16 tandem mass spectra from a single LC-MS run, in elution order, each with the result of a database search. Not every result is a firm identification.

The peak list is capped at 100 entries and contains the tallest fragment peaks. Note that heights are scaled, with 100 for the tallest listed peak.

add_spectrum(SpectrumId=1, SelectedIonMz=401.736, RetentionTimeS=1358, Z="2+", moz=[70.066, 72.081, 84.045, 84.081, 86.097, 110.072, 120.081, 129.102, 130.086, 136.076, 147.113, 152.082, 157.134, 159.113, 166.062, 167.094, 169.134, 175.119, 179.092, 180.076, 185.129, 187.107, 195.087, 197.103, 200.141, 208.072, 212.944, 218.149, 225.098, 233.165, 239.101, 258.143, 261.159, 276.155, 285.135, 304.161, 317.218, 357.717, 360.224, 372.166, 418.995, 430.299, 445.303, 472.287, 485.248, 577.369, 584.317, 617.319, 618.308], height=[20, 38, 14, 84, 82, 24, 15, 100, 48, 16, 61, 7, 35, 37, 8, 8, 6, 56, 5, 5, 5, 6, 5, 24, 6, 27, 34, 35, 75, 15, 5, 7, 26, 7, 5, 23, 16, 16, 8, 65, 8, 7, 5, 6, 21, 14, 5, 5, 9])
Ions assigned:
147.11: y1
218.15: y2
317.22: y3
430.30: y4
577.37: y5
357.72: y6(2+)
225.10: b2
372.17: b3
485.25: b4
584.32: b5
129.10: y1-H2O
130.09: y1-NH3
200.14: y2-H2O
197.10: a2
233.17: int. FI-CO
261.16: int. FI
285.14: int. HF
360.22: int. FIV
72.08: Imm-V
84.08: Imm-K-NH3
86.10: Imm-L/I
110.07: Imm-H
120.08: Imm-F
Plausible peptides:
1) SHFIVAK as its M+1 isotope 0.99

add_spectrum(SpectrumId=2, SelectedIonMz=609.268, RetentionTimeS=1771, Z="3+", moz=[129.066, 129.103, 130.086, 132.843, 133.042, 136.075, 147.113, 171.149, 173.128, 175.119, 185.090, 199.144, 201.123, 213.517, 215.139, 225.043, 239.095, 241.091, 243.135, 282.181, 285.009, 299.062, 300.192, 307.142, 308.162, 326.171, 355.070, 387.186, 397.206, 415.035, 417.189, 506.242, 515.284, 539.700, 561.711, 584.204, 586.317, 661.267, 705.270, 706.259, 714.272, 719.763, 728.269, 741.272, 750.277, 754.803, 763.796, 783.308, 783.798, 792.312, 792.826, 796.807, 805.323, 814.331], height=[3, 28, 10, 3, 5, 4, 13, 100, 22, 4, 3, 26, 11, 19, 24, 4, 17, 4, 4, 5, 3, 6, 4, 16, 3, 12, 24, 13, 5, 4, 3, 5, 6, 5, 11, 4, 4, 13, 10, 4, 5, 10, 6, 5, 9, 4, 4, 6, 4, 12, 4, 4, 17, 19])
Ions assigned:
147.11: y1
307.14: y2
506.24: y4
714.27: y11(2+)
763.80: y12(2+)
814.33: y13(2+)
199.14: b2
300.19: b3
129.10: y1-H2O
130.09: y1-NH3
417.19: y3-H2O
705.27: y11-H2O(2+)
754.80: y12-H2O(2+)
805.32: y13-H2O(2+)
282.18: b3-H2O
171.15: a2
173.13: int. VT-CO
201.12: int. VT
133.04: Imm-C(cam)
Plausible peptides:
1) VVTVIEHTQC[Carbamidomethyl]DAQC[Carbamidomethyl]K with a calcium ion in place of two protons (+37.947 Da) (unlocalised) 0.40
2) something else 0.60

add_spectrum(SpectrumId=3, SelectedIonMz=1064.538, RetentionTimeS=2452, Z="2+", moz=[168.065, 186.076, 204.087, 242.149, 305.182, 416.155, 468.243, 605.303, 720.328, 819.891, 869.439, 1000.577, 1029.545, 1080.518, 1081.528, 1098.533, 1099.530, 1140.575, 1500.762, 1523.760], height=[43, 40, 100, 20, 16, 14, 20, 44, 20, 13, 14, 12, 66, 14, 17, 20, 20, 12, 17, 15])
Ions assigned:
305.18: y3
468.24: y4
605.30: y5
720.33: y6
1029.55: y9
1500.76: y13
242.15: b2
869.44: b7
1098.53: b9
1140.58: y10-NH3
1080.52: b9-H2O
416.16: int. DHY
1081.53: b9-H2O isotope
1099.53: b9 isotope
Plausible peptides:
1) LQTFHNQTQPVIDHYTGK as its M+1 isotope 0.90

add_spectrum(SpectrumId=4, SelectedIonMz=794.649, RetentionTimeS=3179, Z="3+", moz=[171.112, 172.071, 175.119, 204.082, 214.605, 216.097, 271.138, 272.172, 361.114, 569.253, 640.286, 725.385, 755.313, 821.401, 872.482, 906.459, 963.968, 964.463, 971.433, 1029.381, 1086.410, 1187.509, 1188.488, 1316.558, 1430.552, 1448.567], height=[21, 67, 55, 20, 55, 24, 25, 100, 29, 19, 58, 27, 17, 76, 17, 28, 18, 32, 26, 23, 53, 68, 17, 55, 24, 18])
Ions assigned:
175.12: y1
569.25: y4
640.29: y5
755.31: y6
1029.38: y8
1086.41: y9
361.11: b3
1430.55: y12-NH3
204.08: a2
Plausible peptides:
1) C[Carbamidomethyl]AETC[Carbamidomethyl]EALPTYGNC[Carbamidomethyl]DAAYC[Carbamidomethyl]R 0.90

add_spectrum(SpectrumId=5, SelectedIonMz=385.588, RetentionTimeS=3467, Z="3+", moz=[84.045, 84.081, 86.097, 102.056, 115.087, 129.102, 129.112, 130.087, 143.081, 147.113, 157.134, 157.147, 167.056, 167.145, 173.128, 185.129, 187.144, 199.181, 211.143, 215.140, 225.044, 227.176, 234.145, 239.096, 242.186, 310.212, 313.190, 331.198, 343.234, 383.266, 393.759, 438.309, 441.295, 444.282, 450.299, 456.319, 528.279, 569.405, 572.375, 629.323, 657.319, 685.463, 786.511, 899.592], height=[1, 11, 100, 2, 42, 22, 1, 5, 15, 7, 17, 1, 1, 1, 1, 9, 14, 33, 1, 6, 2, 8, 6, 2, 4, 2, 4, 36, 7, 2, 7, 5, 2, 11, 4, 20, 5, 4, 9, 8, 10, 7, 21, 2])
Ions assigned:
147.11: y1
234.15: y2
331.20: y3
444.28: y4
685.46: y6
343.23: y6(2+)
786.51: y7
393.76: y7(2+)
899.59: y8
450.30: y8(2+)
143.08: b2
129.10: y1-H2O
130.09: y1-NH3
313.19: y3-H2O
441.30: y8-H2O(2+)
115.09: a2
157.13: int. AL-CO
185.13: int. AL
187.14: int. IT-CO
199.18: int. LI-CO
211.14: int. LP
215.14: int. IT
227.18: int. LI
242.19: int. VK[Methyl]
456.32: int. ITVK[Methyl]
84.08: Imm-K-NH3
86.10: Imm-L/I
Plausible peptides:
1) AALITVK[Methyl]LPSK 0.50
2) something else 0.50

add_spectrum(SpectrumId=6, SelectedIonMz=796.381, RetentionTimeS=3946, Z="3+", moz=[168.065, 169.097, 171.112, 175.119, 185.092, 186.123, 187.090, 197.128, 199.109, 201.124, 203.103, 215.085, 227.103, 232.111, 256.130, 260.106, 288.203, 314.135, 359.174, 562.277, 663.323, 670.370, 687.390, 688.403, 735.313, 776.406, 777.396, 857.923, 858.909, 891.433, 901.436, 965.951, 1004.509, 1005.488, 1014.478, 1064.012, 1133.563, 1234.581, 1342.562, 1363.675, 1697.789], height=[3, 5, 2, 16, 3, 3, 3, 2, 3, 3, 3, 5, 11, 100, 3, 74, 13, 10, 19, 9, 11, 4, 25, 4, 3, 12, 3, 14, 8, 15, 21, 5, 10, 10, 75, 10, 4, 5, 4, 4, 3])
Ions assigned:
175.12: y1
288.20: y2
687.39: y6
1133.56: y10
901.44: y16(2+)
965.95: y17(2+)
1014.48: y18(2+)
1064.01: y19(2+)
260.11: b2
359.17: b3
670.37: y6-NH3
1697.79: y15-NH3
232.11: a2
185.09: int. SP
197.13: int. VP
199.11: int. PE-CO
201.12: int. SL
227.10: int. PE
314.14: int. PES
Plausible peptides:
1) C[Carbamidomethyl]VVPESPGYTYMSLDGGRELR as its M+1 isotope 0.90

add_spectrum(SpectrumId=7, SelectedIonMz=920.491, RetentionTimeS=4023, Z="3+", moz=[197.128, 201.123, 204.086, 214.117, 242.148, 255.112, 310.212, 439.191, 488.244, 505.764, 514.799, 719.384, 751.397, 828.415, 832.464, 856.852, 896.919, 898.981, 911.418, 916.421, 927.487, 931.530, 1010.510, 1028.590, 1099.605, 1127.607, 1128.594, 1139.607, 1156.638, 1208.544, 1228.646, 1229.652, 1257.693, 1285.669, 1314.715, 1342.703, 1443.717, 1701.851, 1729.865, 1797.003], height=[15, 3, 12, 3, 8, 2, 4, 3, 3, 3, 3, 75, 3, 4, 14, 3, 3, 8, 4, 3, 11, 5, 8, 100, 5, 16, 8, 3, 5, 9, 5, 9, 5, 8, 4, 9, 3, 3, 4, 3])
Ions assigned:
719.38: y7
832.46: y8
931.53: y9
1028.59: y10
514.80: y10(2+)
1156.64: y11
1257.69: y12
1314.72: y13
828.42: b8
927.49: b9
1127.61: b11
1228.65: b12
1285.67: b13
1342.70: b14
1443.72: b15
1729.87: b18
1139.61: y11-NH3
1010.51: b10-H2O
505.76: b10-H2O(2+)
1099.61: a11
197.13: int. PV
201.12: int. TV
310.21: int. PVL
1229.65: b12 isotope
Plausible peptides:
1) TGTPDRTVVTVTGGTGTQPVLPGSFVGR as its M+2 isotope 0.90

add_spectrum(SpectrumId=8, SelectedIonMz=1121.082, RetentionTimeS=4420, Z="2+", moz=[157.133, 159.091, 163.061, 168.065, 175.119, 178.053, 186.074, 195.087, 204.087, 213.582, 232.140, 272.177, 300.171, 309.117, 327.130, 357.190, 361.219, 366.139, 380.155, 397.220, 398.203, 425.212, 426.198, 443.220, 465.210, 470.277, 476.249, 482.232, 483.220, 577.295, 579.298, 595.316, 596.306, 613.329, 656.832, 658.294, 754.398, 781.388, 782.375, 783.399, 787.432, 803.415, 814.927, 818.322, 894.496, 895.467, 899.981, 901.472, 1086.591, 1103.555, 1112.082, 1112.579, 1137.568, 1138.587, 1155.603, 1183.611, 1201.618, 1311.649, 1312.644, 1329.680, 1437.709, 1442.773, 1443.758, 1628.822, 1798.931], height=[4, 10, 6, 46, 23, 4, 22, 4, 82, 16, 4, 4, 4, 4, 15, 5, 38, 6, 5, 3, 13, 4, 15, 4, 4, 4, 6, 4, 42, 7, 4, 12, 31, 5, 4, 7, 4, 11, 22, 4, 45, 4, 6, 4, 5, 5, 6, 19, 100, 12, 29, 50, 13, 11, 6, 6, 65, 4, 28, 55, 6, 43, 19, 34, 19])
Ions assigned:
175.12: y1
361.22: y3
476.25: y4
577.30: y5
787.43: y7
901.47: y8
1086.59: y10
1201.62: y11
1329.68: y12
1442.77: y13
1628.82: y14
814.93: y14(2+)
1798.93: y16
899.98: y16(2+)
443.22: b5
613.33: b7
1183.61: y11-H2O
1311.65: y12-H2O
1312.64: y12-NH3
656.83: y12-NH3(2+)
327.13: b4-NH3
425.21: b5-H2O
426.20: b5-NH3
482.23: b6-H2O
483.22: b6-NH3
595.32: b7-H2O
596.31: b7-NH3
781.39: b8-H2O
782.38: b8-NH3
894.50: b9-H2O
895.47: b9-NH3
1137.57: b11-H2O
1437.71: b14-NH3
1112.08: p-H2O(2+)
1112.58: p-NH3(2+)
272.18: int. LW-CO
300.17: int. LW
357.19: int. GLW
397.22: int. GKNP
470.28: int. GLWI
159.09: Imm-W
Plausible peptides:
1) QGTGVGLWIQN[Deamidated]GKNPLTDSVR 0.99

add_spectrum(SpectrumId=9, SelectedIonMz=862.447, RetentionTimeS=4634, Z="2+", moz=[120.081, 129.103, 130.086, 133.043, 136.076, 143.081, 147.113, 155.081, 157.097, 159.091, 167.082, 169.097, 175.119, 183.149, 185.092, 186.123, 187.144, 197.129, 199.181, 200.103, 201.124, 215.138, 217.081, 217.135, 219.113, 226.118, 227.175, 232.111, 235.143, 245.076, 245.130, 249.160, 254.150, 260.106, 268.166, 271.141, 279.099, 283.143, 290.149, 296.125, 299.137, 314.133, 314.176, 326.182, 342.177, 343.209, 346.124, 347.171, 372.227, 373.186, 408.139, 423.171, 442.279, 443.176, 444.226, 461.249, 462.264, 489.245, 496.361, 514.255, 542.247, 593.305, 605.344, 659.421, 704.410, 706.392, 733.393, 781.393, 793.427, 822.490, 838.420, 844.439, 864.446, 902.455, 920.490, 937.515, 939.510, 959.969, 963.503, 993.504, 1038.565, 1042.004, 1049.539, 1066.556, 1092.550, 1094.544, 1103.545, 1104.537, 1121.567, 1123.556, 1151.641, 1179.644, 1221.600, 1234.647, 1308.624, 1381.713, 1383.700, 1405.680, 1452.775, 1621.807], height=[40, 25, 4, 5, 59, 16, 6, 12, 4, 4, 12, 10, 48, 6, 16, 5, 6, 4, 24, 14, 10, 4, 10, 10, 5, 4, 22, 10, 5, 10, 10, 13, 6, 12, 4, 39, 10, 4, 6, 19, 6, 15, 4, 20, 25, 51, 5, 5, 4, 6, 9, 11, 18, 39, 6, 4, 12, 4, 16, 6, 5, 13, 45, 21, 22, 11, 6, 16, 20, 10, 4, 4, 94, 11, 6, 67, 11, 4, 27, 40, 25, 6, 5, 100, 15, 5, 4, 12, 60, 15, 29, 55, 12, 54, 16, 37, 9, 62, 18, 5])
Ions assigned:
175.12: y1
462.26: y4
593.31: y5
706.39: y6
793.43: y7
993.50: y9
1121.57: y10
1234.65: y11
1381.71: y12
143.08: b2
271.14: b3
342.18: b4
489.25: b5
343.21: y3-H2O
1103.55: y10-H2O
1104.54: y10-NH3
461.25: a5
347.17: int. QAF
120.08: Imm-F
Plausible peptides:
1) AAQAFLQEASLMTSVR as its M+1 isotope 0.99

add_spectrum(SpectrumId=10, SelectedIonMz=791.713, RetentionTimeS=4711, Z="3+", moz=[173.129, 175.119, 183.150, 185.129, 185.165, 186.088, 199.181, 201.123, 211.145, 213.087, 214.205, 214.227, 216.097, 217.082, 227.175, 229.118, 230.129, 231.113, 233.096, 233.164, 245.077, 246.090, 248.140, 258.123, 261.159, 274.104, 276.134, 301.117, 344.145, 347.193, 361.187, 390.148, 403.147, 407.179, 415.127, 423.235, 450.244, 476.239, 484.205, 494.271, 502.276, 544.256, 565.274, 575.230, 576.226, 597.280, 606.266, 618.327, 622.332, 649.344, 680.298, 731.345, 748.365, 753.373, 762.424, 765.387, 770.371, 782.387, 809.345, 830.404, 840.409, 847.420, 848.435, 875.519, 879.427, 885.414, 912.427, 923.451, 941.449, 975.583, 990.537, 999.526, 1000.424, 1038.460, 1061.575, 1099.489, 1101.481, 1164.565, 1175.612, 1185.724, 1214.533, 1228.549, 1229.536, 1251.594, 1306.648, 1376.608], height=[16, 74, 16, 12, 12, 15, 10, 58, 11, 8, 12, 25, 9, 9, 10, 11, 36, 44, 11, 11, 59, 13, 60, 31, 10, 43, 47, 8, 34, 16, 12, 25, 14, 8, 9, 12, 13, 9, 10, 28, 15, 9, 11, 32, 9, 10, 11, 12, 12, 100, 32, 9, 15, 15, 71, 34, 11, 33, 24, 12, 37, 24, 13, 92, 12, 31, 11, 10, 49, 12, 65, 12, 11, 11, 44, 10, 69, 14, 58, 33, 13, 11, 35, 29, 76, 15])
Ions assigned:
347.19: y3
476.24: y4
770.37: y6
885.41: y7
1000.42: y8
1099.49: y9
1214.53: y10
879.43: y15(2+)
274.10: b3
403.15: b4
606.27: y5-NH3
484.21: b5-H2O
597.28: b6-H2O
Plausible peptides:
1) SADEVLLSSQKDVDDFFEAEK as its M+1 isotope 0.90

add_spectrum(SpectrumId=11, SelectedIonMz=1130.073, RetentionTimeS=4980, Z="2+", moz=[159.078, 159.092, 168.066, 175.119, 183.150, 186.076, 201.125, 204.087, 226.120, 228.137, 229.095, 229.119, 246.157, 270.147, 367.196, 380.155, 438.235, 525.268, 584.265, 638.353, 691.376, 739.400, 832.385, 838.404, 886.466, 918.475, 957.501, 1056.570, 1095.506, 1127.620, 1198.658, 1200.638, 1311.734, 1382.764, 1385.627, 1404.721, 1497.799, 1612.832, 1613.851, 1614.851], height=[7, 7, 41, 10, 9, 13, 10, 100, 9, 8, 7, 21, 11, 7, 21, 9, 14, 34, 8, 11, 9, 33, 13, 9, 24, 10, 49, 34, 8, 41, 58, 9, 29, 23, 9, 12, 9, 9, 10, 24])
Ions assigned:
367.20: y3
438.24: y4
525.27: y5
638.35: y6
739.40: y7
886.47: y8
957.50: y9
1056.57: y10
1127.62: y11
1198.66: y12
1311.73: y13
1382.76: y14
1497.80: y15
201.13: b2
270.15: b3-H2O
159.08: int. GT
229.10: int. NN
Plausible peptides:
1) VTSSGTNNDALAAVAFTLSAGYK as its M+1 isotope 0.90
2) VTSSGTNN[Deamidated]DALAAVAFTLSAGYK 0.05

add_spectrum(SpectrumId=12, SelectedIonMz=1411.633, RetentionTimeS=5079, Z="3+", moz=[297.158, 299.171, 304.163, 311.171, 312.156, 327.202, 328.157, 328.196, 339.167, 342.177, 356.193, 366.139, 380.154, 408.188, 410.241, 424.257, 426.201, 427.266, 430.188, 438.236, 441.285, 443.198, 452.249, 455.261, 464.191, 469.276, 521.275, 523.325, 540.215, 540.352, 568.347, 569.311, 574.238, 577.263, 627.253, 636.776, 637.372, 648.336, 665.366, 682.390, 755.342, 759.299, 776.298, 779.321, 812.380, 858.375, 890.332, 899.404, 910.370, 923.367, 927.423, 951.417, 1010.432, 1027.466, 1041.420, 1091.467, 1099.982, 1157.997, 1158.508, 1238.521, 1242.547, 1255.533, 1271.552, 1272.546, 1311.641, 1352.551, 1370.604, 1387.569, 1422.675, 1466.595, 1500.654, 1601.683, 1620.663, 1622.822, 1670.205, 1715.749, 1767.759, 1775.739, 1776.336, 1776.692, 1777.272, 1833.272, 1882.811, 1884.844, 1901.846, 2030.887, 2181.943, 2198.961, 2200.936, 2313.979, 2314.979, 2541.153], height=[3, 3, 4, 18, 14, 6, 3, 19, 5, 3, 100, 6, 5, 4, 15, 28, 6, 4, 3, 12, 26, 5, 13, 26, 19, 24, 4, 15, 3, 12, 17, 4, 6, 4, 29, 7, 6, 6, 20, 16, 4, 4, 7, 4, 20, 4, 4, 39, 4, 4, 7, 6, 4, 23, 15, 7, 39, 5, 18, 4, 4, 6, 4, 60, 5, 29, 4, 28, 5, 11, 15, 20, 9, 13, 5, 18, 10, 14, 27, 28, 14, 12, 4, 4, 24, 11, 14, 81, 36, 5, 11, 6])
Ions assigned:
304.16: y2
464.19: y3
627.25: y4
755.34: y5
812.38: y6
899.40: y7
1027.47: y8
1158.51: y9
1272.55: y10
636.78: y10(2+)
1387.57: y11
1500.65: y12
1601.68: y13
1715.75: y14
858.38: y14(2+)
1901.85: y15
951.42: y15(2+)
2030.89: y16
2198.96: y18
1099.98: y18(2+)
2313.98: y19
1242.55: y21(2+)
2541.15: y22
1775.74: y31(2+)
356.19: b4
469.28: b5
568.35: b6
682.39: b7
1884.84: b35(2+)
1010.43: y8-NH3
1255.53: y10-NH3
2181.94: y18-NH3
1091.47: y18-NH3(2+)
339.17: b4-NH3
452.25: b5-NH3
665.37: b7-NH3
328.20: a4
441.29: a5
540.35: a6
299.17: int. GQI
311.17: int. VNP
312.16: int. PDV
327.20: int. IVN
424.26: int. IVNP
426.20: int. VNPD
443.20: int. PDVM
455.26: int. QIVN
574.24: int. PDVMM
2314.98: y19 isotope
Plausible peptides:
1) IGGQIVNPDVMMSDFSGGIDPAEWNTLDNMQSGKYC[Carbamidomethyl]ER as its M+1 isotope 0.80
2) IGGQIVN[Deamidated]PDVMMSDFSGGIDPAEWNTLDNMQSGKYC[Carbamidomethyl]ER 0.20

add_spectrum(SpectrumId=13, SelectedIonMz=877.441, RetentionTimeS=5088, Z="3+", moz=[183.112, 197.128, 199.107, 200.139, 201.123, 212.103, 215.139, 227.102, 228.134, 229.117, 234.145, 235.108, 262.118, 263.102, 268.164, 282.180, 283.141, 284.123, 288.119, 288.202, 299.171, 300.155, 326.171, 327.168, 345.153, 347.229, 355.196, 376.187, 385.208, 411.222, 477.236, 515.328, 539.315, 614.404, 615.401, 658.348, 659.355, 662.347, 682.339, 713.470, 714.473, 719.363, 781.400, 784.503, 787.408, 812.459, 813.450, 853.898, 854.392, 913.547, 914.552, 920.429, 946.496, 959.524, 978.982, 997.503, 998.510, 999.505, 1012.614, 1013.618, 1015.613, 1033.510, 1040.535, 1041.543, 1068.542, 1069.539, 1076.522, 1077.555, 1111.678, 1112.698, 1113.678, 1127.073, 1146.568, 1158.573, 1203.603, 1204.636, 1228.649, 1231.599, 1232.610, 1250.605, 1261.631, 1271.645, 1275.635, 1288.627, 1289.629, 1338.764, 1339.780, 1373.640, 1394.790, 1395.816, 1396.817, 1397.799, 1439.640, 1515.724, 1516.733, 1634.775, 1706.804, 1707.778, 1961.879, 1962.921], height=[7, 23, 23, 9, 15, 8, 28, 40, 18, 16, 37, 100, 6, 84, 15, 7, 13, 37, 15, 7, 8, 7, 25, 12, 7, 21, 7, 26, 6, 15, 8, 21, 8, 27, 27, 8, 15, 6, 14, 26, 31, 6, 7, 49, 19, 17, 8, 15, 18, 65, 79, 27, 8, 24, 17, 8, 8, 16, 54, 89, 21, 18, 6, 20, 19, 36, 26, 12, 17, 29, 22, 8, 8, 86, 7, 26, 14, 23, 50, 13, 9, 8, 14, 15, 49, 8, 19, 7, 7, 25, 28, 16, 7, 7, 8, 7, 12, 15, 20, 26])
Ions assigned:
234.15: y2
347.23: y3
1127.07: y19(2+)
263.10: b2
376.19: b3
477.24: b4
215.14: y4-NH3(2+)
1232.61: b21-H2O(2+)
235.11: a2
Plausible peptides:
1) DFLTPVAWYEDREVQGFEVISK as its M+2 isotope 0.35
2) something else 0.65

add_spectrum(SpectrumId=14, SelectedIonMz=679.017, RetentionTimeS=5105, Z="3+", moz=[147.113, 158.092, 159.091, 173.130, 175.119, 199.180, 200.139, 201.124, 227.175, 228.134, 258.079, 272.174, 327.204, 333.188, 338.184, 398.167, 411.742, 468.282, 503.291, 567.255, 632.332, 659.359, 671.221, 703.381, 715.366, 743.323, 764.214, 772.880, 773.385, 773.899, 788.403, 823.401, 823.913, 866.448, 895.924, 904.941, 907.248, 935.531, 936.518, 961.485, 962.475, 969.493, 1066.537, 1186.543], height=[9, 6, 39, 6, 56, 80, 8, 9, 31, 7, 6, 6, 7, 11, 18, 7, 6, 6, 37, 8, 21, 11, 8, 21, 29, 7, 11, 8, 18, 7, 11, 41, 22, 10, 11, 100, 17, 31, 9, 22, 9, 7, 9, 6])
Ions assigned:
175.12: y1
333.19: y3
503.29: y5
632.33: y6
703.38: y7
866.45: y8
1066.54: y10
715.37: y13(2+)
772.88: y14(2+)
823.40: y15(2+)
904.94: y16(2+)
961.49: y17(2+)
227.18: b2
969.49: b8
158.09: y1-NH3
1186.54: y11-NH3
895.92: y16-H2O(2+)
199.18: a2
173.13: int. VT-CO
201.12: int. VT
Plausible peptides:
1) ILYTDLIDVTYAEGIASR + a sodium ion in place of a proton (+21.982 Da) (site open) 0.90

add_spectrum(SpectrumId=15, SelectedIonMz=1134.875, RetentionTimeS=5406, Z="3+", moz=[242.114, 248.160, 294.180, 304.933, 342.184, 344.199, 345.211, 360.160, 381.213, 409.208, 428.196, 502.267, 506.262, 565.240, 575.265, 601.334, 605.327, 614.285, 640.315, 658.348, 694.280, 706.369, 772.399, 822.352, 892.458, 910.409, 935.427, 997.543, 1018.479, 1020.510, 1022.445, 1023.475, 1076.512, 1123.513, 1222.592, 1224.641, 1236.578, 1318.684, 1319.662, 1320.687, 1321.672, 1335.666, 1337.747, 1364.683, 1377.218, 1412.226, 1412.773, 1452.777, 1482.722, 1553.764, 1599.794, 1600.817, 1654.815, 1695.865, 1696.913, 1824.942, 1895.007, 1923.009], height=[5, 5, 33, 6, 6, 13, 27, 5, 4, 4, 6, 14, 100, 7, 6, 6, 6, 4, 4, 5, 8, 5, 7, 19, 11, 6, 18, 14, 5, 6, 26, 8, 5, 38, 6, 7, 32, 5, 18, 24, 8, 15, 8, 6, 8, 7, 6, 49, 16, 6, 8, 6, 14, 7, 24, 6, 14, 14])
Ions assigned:
294.18: y2
409.21: y3
506.26: y4
605.33: y5
706.37: y6
892.46: y7
1020.51: y8
1222.59: y10
1319.66: y11
1018.48: y17(2+)
910.41: b8
1364.68: b13
1236.58: y22-H2O(2+)
344.20: b3-H2O
575.27: b5-H2O
1076.51: b10-H2O
342.18: int. PMI
428.20: int. PMAQ
502.27: int. PGYLA
601.33: int. PGYLAV
Plausible peptides:
1) LFTC[Carbamidomethyl]APGYLAVGNPMITC[Carbamidomethyl]NPMAQWTVPDFK as its M+3 isotope 0.85
2) something else 0.15

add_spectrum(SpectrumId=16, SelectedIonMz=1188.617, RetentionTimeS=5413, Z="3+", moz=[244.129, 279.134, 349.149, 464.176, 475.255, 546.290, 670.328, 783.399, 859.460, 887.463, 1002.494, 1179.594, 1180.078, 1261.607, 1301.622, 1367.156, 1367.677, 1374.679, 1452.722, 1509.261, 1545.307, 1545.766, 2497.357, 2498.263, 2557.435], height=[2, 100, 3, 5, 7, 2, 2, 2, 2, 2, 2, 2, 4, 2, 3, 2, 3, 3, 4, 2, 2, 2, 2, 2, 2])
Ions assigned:
279.13: y2
475.26: y4
546.29: y5
349.15: b3
464.18: b4
887.46: b8
1002.49: b9
1261.61: b11
1374.68: b12
1179.59: b21(2+)
1367.16: b24(2+)
244.13: int. DK
670.33: int. PVVDC[Carbamidomethyl]V
Plausible peptides:
1) NAYDKPVVDC[Carbamidomethyl]VIQDSGVLVREPFMVALAPVPY as its M+2 isotope 0.50
2) NAYDKPVVDC[Carbamidomethyl]VIQ[Deamidated]DSGVLVREPFMVALAPVPY as its M+1 isotope 0.40

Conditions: Origin (species): Dreissena polymorpha. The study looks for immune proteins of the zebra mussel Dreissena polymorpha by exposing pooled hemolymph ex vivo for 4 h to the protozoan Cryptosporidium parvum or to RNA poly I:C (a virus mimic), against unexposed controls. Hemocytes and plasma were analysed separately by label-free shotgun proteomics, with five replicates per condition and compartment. Hemolymph centrifuged into hemocytes (Tri-reagent extraction) and plasma (acetone precipitation); short SDS-PAGE migration, single band, trypsin digestion; nanoLC C18 90 min gradient, Q Exactive HF data-dependent Top20, spectral counting. The enzyme used for digestion was trypsin. For these measurements the instrument was Q Exactive HF.